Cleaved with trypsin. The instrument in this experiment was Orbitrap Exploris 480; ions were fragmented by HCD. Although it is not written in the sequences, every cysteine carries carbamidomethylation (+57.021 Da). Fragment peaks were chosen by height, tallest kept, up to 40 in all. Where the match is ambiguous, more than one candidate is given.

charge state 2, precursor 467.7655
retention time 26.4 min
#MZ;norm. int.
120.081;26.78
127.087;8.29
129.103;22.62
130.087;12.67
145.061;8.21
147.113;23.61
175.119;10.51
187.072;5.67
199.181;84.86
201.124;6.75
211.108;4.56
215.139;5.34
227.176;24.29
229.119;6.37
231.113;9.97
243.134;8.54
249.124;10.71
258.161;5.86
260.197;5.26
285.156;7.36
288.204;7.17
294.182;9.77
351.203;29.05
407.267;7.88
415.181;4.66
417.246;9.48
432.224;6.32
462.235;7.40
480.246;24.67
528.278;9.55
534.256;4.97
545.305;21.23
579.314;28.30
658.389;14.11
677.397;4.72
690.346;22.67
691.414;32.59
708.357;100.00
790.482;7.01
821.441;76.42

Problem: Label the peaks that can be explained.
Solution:
m/z 120.08: immonium F
m/z 129.10: y1-H2O
m/z 130.09: y1-NH3
m/z 147.11: y1
m/z 187.07: internal EG
m/z 199.18: a2
m/z 201.12: internal EV-CO
m/z 211.11: internal EV-H2O
m/z 215.14: internal LE-CO
m/z 227.18: b2
m/z 229.12: internal EV
m/z 243.13: internal LE
m/z 294.18: y2
m/z 351.20: y3
m/z 415.18: internal EVEG
m/z 462.24: y4-H2O
m/z 480.25: y4
m/z 579.31: y5
m/z 690.35: y6-H2O
m/z 708.36: y6
m/z 821.44: y7

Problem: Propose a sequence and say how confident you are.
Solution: ILEVEGFK (confidence 0.99)

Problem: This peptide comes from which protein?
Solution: Coiled-coil domain-containing protein 77 (CCDC77, Q9BR77), residues 414 to 421.